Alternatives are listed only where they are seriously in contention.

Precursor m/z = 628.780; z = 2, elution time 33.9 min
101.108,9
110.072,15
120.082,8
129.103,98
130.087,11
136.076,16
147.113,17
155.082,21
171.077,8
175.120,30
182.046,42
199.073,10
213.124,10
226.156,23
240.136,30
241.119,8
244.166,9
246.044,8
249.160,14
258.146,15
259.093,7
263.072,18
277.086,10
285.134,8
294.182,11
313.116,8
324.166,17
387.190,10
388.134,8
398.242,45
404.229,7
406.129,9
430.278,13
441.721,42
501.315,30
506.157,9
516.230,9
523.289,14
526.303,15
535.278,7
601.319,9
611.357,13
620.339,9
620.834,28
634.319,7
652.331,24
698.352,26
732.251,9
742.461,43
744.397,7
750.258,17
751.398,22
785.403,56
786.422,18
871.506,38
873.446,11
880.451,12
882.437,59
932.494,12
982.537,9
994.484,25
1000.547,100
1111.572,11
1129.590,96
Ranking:
- DM[Oxidation]NEVETQFK (confidence 90%)
Mods: oxidation on M2
Taxon: Homo sapiens
Observed mass: 1255.545 Da
Order not fixed by the main ion series: D1-M2, T7-Q8
Peak assignments:
101.108: imm(K)
120.082: imm(F)
129.103: y1-18
130.087: y1-17
147.113: y1
199.073: b2-64
263.072: b2
294.182: y2
313.116: b3-64
404.229: y3-18
506.157: b4
523.289: y4
634.319: y5-18
652.331: y5
751.398: y6
880.451: y7
994.484: y8

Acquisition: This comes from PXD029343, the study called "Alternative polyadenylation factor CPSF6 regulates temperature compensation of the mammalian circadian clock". The sample comes from Homo sapiens. Sample conditions: strain: U-2 OS; material: cells. Digested with trypsin. For these measurements the instrument was Q Exactive HF and fragmentation was done by HCD.